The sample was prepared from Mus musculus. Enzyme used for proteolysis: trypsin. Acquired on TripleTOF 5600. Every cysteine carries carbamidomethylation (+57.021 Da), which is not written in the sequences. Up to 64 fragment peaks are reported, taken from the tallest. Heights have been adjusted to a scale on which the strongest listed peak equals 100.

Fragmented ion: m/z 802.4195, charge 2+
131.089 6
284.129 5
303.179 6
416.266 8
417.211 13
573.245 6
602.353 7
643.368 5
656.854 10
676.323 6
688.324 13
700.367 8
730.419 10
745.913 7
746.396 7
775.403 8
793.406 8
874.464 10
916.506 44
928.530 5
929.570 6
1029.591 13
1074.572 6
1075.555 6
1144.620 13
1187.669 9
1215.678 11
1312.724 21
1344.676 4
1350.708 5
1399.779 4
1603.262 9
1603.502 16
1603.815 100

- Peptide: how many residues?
  Peptide length = 14 residues.

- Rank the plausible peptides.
  GFSPADISVQWLQR [99%]

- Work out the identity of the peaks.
  y(7)+ at 916.506; y(11)+ at 1312.724; b(7)+ at 688.324; y(8)+ at 1029.591; y(9)+ at 1144.620; y(10)+ at 1215.678; y(11)++ at 656.854; y(3)+ at 416.266; y(12)++ at 700.367; prec-H2O++ at 793.406; y(4)+ at 602.353; y(2)+ at 303.179

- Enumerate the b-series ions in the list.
  b7.